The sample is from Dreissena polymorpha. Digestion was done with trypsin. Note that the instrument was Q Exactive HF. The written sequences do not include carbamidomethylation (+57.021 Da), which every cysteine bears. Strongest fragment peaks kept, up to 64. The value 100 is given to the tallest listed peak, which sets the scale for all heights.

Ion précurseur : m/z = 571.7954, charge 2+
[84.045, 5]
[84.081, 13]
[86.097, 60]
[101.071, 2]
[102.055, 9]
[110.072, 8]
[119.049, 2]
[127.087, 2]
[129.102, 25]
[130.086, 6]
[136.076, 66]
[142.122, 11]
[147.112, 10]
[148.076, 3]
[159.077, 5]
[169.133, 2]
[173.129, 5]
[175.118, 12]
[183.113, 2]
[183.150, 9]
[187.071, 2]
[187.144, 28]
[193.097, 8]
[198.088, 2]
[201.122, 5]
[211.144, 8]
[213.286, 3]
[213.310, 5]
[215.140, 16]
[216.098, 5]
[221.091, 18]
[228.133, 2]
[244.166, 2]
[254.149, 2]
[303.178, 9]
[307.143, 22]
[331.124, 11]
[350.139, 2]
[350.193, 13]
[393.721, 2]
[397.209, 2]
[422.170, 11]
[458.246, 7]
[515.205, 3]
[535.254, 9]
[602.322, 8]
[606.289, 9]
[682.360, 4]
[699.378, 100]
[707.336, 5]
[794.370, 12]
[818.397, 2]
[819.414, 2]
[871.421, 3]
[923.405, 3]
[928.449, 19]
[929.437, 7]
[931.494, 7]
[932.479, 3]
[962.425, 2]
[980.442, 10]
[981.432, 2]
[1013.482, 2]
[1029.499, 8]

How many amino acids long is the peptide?
Length: 11 residues.

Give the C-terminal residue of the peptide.
It is arginine (R).

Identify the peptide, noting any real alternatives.
1) ITGGDPGLEQR (very strong, 99%)

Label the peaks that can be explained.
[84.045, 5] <immonium E-H2O>
[84.081, 13] <unassigned>
[86.097, 60] <immonium L/I>
[101.071, 2] <immonium Q>
[102.055, 9] <immonium E>
[110.072, 8] <unassigned>
[119.049, 2] <unassigned>
[127.087, 2] <unassigned>
[129.102, 25] <unassigned>
[130.086, 6] <unassigned>
[136.076, 66] <unassigned>
[142.122, 11] <unassigned>
[147.112, 10] <unassigned>
[148.076, 3] <unassigned>
[159.077, 5] <internal TG>
[169.133, 2] <unassigned>
[173.129, 5] <unassigned>
[175.118, 12] <y1>
[183.113, 2] <unassigned>
[183.150, 9] <unassigned>
[187.071, 2] <unassigned>
[187.144, 28] <a2>
[193.097, 8] <unassigned>
[198.088, 2] <internal TGG-H2O>
[201.122, 5] <unassigned>
[211.144, 8] <unassigned>
[213.286, 3] <unassigned>
[213.310, 5] <unassigned>
[215.140, 16] <b2>
[216.098, 5] <internal TGG>
[221.091, 18] <unassigned>
[228.133, 2] <unassigned>
[244.166, 2] <a3>
[254.149, 2] <b3-H2O>
[303.178, 9] <y2>
[307.143, 22] <unassigned>
[331.124, 11] <internal TGGD>
[350.139, 2] <unassigned>
[350.193, 13] <y6 2+>
[393.721, 2] <unassigned>
[397.209, 2] <internal PGLE>
[422.170, 11] <unassigned>
[458.246, 7] <unassigned>
[515.205, 3] <unassigned>
[535.254, 9] <unassigned>
[602.322, 8] <y5>
[606.289, 9] <unassigned>
[682.360, 4] <y6-NH3>
[699.378, 100] <y6>
[707.336, 5] <unassigned>
[794.370, 12] <unassigned>
[818.397, 2] <unassigned>
[819.414, 2] <unassigned>
[871.421, 3] <y8>
[923.405, 3] <unassigned>
[928.449, 19] <y9>
[929.437, 7] <unassigned>
[931.494, 7] <unassigned>
[932.479, 3] <unassigned>
[962.425, 2] <unassigned>
[980.442, 10] <unassigned>
[981.432, 2] <unassigned>
[1013.482, 2] <unassigned>
[1029.499, 8] <y10>
Looks chimeric with: YGESTALDCK [z=2] - 147.112 is y1; 221.091 is b2; 307.143 is y2; 422.170 is y3; 535.254 is y4; 606.289 is y5; 707.336 is y6; 794.370 is y7; 980.442 is y9